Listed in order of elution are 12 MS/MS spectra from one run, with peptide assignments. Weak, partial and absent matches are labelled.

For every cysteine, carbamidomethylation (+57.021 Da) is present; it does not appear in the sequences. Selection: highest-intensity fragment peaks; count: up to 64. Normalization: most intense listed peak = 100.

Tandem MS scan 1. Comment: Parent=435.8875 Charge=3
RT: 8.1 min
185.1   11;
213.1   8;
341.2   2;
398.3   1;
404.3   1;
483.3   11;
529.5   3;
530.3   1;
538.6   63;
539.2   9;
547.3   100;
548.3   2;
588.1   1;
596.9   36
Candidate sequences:
1. IVQNCGTEKEK, high, 90%
Modifications: only the fixed ones | Mass error: +0.9 ppm | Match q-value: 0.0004
What each peak is:
547.3	y9^2+
596.9	y10^2+
185.1	a2
483.3	y8^2+
539.2	y9-NH3^2+
213.1	b2
341.2	b3

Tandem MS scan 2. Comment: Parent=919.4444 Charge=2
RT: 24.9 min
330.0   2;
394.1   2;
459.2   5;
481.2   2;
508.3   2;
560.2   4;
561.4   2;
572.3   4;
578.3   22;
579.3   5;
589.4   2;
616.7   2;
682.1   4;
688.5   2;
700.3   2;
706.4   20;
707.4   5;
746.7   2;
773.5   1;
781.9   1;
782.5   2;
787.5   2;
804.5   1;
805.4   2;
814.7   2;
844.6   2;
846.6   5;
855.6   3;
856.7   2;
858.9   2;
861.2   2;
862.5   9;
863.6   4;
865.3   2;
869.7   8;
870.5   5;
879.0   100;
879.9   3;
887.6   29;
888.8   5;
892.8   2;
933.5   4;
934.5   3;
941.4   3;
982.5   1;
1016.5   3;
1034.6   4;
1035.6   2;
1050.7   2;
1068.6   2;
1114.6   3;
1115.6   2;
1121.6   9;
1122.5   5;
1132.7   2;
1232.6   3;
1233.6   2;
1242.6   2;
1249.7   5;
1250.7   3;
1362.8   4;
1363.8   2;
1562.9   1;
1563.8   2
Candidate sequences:
1. QM[Oxidation]AEIQSTAGVKPSCSK, very high, 99%
Modifications: oxidation on M2 | Mass error: +1.8 ppm | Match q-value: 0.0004 | Taxon: Mus musculus
What each peak is:
578.3	y5
706.4	y6
862.5	y8
1121.6	y11
459.2	b4-NH3
1249.7	y12
707.4	y6 iso1
579.3	y5 iso1
1122.5	y11 iso1
933.5	y9
682.1	y13^2+
1034.6	y10
863.6	y8 iso1
572.3	b5-NH3
560.2	y5-H2O
1362.8	y13
1114.6	b11-H2O
1250.7	y12 iso1
855.6	y16^2+
934.5	y9 iso1
688.5	y6-H2O
1363.8	y13 iso1
700.3	b6-NH3
805.4	y7
1035.6	y10 iso1
1242.6	b12-H2O
481.2	y4

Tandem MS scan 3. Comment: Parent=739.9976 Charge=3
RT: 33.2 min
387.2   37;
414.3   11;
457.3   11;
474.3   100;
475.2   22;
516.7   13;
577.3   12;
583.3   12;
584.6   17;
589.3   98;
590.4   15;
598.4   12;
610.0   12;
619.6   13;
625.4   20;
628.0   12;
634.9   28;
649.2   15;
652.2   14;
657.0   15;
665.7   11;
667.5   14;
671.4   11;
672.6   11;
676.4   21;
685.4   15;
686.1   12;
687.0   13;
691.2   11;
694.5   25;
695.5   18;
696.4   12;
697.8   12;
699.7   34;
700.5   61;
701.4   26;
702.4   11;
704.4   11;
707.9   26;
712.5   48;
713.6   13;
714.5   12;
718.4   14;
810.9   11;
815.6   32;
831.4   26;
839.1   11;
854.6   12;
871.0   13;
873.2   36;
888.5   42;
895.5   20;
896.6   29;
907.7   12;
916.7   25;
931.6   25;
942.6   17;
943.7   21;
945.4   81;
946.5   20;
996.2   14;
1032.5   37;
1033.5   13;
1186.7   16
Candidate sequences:
1. DLKGPSSQEDESGGIEDSPDR, low, 50%
2. DLKGPSSQEDESGGLEDSPDR, low, 50%
These differ only by I and L, which have the same mass.
What each peak is under the best match:
474.3	y4
589.3	y5
945.4	y9
888.5	y8
1032.5	y10
387.2	y3
873.2	b17^2+
815.6	b16^2+
831.4	y7
694.5	b14^2+ or y13-H2O^2+
931.6	y18^2+
916.7	b18^2+
475.2	y4 iso1
946.5	y9 iso1
657.0	b13-H2O^2+
685.4	b7
590.4	y5 iso1
718.4	y6
1033.5	y10 iso1
516.7	y10^2+
598.4	b6
854.6	y16^2+
457.3	y4-NH3
810.9	y15^2+
414.3	b4

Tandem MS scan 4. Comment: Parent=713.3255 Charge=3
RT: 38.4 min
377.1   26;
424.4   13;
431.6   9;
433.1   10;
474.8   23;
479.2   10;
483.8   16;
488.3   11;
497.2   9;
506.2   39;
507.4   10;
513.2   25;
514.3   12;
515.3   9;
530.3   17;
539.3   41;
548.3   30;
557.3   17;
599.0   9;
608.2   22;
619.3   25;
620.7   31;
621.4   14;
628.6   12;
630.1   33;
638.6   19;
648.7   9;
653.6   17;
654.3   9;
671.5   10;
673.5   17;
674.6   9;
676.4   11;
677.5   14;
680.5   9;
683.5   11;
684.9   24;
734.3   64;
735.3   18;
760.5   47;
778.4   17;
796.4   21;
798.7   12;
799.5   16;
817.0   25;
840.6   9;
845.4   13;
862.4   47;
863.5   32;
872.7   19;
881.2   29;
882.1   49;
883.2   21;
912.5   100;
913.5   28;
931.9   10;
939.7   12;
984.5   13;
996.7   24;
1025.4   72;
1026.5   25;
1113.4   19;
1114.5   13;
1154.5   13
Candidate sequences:
1. NHEGGLSTSTEYQDIETEK, very high, 99%
Modifications: none | Mass error: +4.6 ppm | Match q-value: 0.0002
What each peak is:
1025.4	y8
734.3	y6
760.5	b14^2+
862.4	y7
506.2	y4
863.5	y7 iso1
548.3	b11-H2O^2+
881.2	b16^2+
377.1	y3
619.3	y5
817.0	b15^2+
1026.5	y8 iso1
513.2	y8^2+
608.2	b6
796.4	b8
1113.4	b11
735.3	y6 iso1
557.3	b11^2+
483.8	b10-H2O^2+
1154.5	y9
1114.5	b11 iso1
931.9	b17^2+
431.6	y7^2+

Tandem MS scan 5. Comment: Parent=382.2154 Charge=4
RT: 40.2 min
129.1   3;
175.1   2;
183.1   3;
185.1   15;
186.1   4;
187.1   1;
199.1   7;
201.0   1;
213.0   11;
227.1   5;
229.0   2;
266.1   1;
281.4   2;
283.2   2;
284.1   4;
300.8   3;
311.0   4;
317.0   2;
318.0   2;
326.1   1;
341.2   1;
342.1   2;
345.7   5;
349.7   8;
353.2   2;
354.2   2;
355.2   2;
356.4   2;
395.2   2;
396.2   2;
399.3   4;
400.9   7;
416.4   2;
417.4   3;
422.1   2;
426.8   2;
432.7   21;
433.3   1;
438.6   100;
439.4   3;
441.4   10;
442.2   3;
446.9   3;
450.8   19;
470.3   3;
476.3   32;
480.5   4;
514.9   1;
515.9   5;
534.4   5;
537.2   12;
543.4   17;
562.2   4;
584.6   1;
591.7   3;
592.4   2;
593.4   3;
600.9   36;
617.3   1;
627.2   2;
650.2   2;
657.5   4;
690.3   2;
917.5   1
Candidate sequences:
1. VLLDGKPIGAYDHK, very high, 99%
Modifications: none | Mass error: +1.6 ppm | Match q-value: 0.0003 | Taxon: Mus musculus
What each peak is:
600.9	y11^2+
476.3	y13^3+
432.7	y12-H2O^3+
450.8	y8^2+
543.4	y10^2+
185.1	a2
213.0	b2
441.4	b4
345.7	y6^2+
284.1	y2
657.5	y12^2+
562.2	y4
399.3	y3
442.2	b4 iso1
129.1	y1-H2O

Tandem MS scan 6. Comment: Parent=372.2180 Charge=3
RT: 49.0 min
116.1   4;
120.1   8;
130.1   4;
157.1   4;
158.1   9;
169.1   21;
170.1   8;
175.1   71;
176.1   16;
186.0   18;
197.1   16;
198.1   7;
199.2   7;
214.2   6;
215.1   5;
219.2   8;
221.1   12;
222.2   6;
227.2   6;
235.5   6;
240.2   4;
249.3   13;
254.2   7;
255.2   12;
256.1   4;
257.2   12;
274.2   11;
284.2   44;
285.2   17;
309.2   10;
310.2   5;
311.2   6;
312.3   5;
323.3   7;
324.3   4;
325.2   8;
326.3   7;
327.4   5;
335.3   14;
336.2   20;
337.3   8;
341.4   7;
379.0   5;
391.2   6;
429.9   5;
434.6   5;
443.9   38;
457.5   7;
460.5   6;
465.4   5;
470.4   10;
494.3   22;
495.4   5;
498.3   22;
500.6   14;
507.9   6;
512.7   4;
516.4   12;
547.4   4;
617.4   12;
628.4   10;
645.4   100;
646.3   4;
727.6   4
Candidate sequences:
1. ANAIQFVPVR, very high, 99%
Modifications: none | Mass error: +2.4 ppm | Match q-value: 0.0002
What each peak is:
645.4	b6
175.1	y1
498.3	b5
169.1	b2-NH3
186.0	b2
257.2	b3
617.4	y5
274.2	y2
309.2	y5^2+
628.4	b6-NH3
470.4	y4
158.1	a2 or y1-NH3
120.1	imm. F
465.4	y8^2+
429.9	y7^2+
240.2	b3-NH3
646.3	b6 iso1

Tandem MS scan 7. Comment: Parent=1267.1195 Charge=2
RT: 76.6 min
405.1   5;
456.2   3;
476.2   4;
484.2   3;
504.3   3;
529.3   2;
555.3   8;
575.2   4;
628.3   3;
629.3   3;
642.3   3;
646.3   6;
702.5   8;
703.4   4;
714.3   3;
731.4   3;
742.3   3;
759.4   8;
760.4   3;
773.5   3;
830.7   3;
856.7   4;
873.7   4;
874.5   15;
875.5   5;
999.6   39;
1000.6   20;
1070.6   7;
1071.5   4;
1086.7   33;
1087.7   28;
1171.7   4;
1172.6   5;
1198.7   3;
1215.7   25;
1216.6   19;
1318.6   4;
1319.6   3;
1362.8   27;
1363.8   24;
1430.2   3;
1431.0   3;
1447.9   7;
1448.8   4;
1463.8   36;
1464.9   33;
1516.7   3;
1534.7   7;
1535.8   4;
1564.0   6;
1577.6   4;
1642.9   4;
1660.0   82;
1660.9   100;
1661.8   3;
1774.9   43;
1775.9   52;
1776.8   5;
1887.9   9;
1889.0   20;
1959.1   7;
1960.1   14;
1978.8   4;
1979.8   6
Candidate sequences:
1. CEDVAALDPVTFESPEAFVALPR, very high, 99%
Modifications: only the fixed ones | Mass error: +1.5 ppm | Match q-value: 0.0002
What each peak is:
1660.9	y15 iso1
1660.0	y15
1775.9	y16 iso1
1774.9	y16
999.6	y9
1463.8	y13
1086.7	y10
1464.9	y13 iso1
1087.7	y10 iso1
1362.8	y12
1215.7	y11
1363.8	y12 iso1
1000.6	y9 iso1
1216.6	y11 iso1
874.5	b8
1887.9	y17
759.4	b7
702.5	y6
555.3	y5
1959.1	y18
1070.6	b10
1534.7	b14
646.3	b6
405.1	b3
875.5	b8 iso1
476.2	a4
703.4	y6 iso1
1535.8	b14 iso1
1071.5	b10 iso1
575.2	b5
1171.7	b11
1318.6	b12
1642.9	y15-NH3
830.7	y15^2+
504.3	b4
760.4	b7 iso1
731.4	a7
629.3	b6-NH3
1516.7	b14-H2O
1319.6	b12 iso1
1198.7	y11-NH3
773.5	y7
456.2	y4
628.3	b6-H2O

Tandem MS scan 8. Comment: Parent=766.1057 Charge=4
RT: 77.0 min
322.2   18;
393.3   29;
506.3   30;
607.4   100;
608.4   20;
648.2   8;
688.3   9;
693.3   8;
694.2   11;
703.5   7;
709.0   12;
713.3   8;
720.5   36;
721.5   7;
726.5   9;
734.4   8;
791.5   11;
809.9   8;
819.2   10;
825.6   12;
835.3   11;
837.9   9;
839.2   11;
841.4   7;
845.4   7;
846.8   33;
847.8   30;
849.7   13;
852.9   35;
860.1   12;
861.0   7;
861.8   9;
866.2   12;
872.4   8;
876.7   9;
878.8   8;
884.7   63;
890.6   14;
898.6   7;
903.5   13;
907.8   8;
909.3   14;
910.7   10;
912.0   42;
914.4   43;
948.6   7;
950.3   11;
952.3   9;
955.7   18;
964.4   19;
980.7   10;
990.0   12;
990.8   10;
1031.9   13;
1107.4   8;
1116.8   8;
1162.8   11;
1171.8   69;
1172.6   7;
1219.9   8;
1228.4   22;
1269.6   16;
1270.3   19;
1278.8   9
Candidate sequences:
1. GNEFFCYDLSHNPIQSSTDEITLAFR, very high, 99%
Modifications: only the fixed ones | Mass error: +0.4 ppm | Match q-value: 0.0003
What each peak is:
607.4	y5
1171.8	b20^2+
912.0	b15^2+
720.5	y6
846.8	y15^2+
506.3	y4
393.3	y3
1228.4	b21^2+
608.4	y5 iso1
964.4	y24^3+ or y8
955.7	b16^2+
322.2	y2
1269.6	b22-H2O^2+
849.7	y7
990.0	b17-H2O^2+
791.5	b13^2+
1278.8	b22^2+
872.4	y22^3+
703.5	y6-NH3
721.5	y6 iso1

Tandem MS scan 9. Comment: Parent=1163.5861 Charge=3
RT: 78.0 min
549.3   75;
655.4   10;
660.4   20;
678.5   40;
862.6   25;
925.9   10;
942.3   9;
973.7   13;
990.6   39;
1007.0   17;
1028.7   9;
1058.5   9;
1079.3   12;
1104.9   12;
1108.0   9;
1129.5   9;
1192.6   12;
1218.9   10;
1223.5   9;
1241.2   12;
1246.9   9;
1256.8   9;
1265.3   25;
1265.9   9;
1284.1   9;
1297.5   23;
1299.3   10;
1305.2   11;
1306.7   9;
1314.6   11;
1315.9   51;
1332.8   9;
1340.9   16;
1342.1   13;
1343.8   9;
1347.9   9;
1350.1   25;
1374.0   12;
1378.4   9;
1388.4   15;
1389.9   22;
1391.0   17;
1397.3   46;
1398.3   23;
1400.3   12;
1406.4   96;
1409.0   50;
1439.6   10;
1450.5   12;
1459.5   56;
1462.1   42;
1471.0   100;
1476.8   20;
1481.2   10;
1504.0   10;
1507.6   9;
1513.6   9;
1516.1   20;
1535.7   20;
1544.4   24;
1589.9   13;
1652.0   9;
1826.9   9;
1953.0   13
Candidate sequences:
1. SVSQGLTWTWSSLHTLDLSGNDIQAIEPGTFK, very high, 99%
Modifications: none | Mass error: +3.0 ppm | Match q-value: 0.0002
What each peak is:
1471.0	b27^2+
1406.4	b26^2+
549.3	y5
1459.5	y26^2+
1315.9	y24^2+
1409.0	y25^2+
1397.3	b26-H2O^2+
1462.1	b27-H2O^2+
678.5	y6
990.6	y9
1265.3	y23^2+
1350.1	b25^2+
862.6	y8
1544.4	y28^2+
1389.9	y13
1476.8	y14
660.4	y6-H2O
1516.1	y27^2+
1391.0	y13 iso1
1007.0	b18^2+
1340.9	b25-H2O^2+
1589.9	y15
1450.5	y26-H2O^2+
1079.3	b20^2+
1241.2	b23-H2O^2+
655.4	b7-H2O
1028.7	y19^2+
1652.0	y30^2+
1306.7	y24-H2O^2+
1332.8	y12

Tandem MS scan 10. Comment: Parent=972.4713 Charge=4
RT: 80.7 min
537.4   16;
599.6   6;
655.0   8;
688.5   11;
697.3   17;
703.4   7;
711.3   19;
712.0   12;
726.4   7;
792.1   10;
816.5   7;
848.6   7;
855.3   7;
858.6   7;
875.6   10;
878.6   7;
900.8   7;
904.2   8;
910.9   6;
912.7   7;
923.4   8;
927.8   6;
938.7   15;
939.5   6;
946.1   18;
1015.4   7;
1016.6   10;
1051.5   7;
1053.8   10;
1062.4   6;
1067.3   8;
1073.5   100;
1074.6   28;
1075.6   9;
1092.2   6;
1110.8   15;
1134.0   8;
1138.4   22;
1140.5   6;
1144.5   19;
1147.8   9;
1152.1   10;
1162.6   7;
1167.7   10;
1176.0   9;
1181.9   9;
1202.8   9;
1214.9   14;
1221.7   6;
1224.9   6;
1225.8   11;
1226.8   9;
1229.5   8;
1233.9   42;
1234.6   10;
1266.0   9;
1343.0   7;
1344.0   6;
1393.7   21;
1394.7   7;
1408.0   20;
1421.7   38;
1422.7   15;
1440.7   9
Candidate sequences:
1. LEQEEYMKEQIPWTLIDFYDNQPCINLIESK, high, 90%
Modifications: only the fixed ones | Mass error: +2.0 ppm | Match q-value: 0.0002
What each peak is:
1073.5	y9
1233.9	y20^2+
1421.7	b11
1074.6	y9 iso1
1393.7	a11
1408.0	b22^2+
711.3	b11^2+
537.4	y9^2+
1422.7	b11 iso1
1016.6	b16^2+
1147.8	b18^2+
923.4	b7
1162.6	b9-H2O
1051.5	b8
703.4	y6
816.5	y7
1092.2	y18^2+

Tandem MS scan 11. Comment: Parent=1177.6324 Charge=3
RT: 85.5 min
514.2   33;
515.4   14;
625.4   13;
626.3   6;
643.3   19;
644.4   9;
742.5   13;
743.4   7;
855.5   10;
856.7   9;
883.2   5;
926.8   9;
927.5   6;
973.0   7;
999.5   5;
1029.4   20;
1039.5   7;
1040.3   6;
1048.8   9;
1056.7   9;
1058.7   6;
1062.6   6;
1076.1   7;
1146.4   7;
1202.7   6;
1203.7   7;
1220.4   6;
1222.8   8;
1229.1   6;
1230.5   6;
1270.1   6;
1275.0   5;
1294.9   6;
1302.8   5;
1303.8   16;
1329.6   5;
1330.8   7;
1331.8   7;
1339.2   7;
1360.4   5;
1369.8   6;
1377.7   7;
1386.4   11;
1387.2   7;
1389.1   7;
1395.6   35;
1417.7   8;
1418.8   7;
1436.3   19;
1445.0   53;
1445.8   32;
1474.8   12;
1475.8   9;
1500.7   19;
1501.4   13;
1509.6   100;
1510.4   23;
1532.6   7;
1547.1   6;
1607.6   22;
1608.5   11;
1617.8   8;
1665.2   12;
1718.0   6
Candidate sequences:
1. SADYVNLALKDGAVSLVINLGSGAFEAIVEPVNGK, high, 90%
Modifications: none | Mass error: +2.4 ppm | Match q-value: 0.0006
What each peak is:
1509.6	b30^2+
1445.0	b29^2+
1395.6	b28^2+
514.2	y5
1607.6	b32^2+
1029.4	b20^2+
643.3	y6
515.4	y5 iso1
625.4	y6-H2O
742.5	y7
1474.8	y15
1386.4	b28-H2O^2+
855.5	y8
1475.8	y15 iso1
644.4	y6 iso1
1048.8	b21-H2O^2+ or y21-H2O^2+
1417.7	y14 or b14
1617.8	b16
743.4	y7 iso1
1330.8	y13
1202.7	y11
1329.6	b27-H2O^2+

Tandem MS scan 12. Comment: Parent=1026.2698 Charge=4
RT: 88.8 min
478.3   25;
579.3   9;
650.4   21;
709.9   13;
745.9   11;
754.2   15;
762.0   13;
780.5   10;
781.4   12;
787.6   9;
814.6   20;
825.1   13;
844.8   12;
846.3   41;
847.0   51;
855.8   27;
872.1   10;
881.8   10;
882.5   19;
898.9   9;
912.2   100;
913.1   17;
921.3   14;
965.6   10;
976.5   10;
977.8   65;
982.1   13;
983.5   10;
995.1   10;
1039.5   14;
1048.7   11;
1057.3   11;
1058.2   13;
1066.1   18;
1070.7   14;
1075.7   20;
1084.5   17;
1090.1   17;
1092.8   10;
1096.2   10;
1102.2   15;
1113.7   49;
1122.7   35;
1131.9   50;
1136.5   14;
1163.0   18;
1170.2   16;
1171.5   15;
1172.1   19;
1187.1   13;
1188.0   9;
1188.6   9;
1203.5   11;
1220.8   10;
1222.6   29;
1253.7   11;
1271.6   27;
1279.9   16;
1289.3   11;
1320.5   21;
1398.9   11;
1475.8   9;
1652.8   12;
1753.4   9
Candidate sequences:
1. LVGEGPSVLLSAETTATTLLADMATTIMETTTTMATTTTR, high, 90%
Modifications: none | Mass error: +2.0 ppm | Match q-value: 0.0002
What each peak is:
977.8	b20^2+
1131.9	y21^2+
1122.7	y21-H2O^2+
1222.6	b25^2+
478.3	y4
650.4	y6
882.5	y8
1172.1	b24^2+
1084.5	y10
1039.5	y19^2+
1070.7	b22^2+
1136.5	b23^2+
982.1	y18^2+
781.4	y7
1289.3	y24^2+
965.6	b10
983.5	y9
579.3	y5
1753.4	b35-H2O^2+

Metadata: The study's record names Mus musculus and Rattus norvegicus. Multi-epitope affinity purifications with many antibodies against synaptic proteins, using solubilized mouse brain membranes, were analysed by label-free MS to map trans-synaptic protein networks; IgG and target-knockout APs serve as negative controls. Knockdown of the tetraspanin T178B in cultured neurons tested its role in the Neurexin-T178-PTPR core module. Recorded for this sample: material: brain membrane fraction; treatment: affinity purification with anti-NRX1-3; method: Orbitrap Elite, CID top10. The digesting enzyme was trypsin. Fragmentation: CID. MS2 resolution: low (0.5 m/z tolerance).